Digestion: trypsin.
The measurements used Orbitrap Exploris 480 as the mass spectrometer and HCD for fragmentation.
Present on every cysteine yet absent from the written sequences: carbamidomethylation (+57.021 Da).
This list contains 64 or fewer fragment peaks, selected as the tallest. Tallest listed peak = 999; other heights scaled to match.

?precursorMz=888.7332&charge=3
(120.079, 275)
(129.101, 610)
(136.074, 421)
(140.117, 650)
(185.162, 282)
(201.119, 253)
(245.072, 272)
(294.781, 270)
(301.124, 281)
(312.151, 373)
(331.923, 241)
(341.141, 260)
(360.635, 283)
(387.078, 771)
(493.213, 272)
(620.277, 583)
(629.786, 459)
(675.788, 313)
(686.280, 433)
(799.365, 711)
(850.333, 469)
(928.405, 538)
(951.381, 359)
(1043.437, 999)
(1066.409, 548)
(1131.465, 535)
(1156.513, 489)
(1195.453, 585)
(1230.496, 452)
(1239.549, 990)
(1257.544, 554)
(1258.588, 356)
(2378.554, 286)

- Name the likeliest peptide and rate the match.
  #1 HYGVDNIEDLTLVEDTNNEGM(ox)NR [99%]

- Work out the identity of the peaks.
  Y immonium 136.074, internal-ED 245.072, b2 301.124, y4 493.213, b11-18^2 620.277, b6 686.280, b7 799.365, y7 850.333, b8 928.405, y8 951.381, b9 1043.437, y9 1066.409, b10 1156.513, y10 1195.453, b11-18 1239.549, b11 1257.544